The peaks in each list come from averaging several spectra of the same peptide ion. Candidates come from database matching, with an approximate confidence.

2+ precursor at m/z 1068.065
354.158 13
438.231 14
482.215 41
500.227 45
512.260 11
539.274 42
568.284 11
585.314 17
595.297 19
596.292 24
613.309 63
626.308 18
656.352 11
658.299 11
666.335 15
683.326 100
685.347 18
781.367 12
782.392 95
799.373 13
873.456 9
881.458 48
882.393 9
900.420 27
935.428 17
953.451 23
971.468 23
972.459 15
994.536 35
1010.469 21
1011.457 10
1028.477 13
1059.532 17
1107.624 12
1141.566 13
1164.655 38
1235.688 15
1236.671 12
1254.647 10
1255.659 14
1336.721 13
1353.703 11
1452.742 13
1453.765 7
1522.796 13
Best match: ELEQLADTAGLLVVGSTYQK
Posterior probability: 0.99
Modifications: none
Chemical formula: C94H155N23O33
Theoretical neutral mass: 2134.1158 Da
Explained intensity: 90%
Explained peaks:
354.16: b_3-H2O
438.23: y_3
482.22: b_4-H2O
500.23: b_4
539.27: y_4
585.31: a_5
595.30: b_5-H2O
596.29: b_5-NH3
613.31: b_5
626.31: y_5
666.34: b_6-H2O
683.33: y_6
781.37: b_7-H2O
782.39: y_7
799.37: b_7
873.46: y_17-H2O(2+)
881.46: y_8
882.39: b_8-H2O
900.42: b_8
953.45: b_9-H2O
971.47: b_9
972.46: b_9 13C
994.54: y_9
1010.47: b_10-H2O
1011.46: b_10-NH3
1028.48: b_10
1059.53: precursor-NH3(2+)
1107.62: y_10
1141.57: b_11
1164.66: y_11
1235.69: y_12
1236.67: y_12 13C
1254.65: b_12
1255.66: b_12 13C
1336.72: y_13
1353.70: b_13
1522.80: y_15

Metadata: Sample source (organism): Zea mays. Fragmented using CID.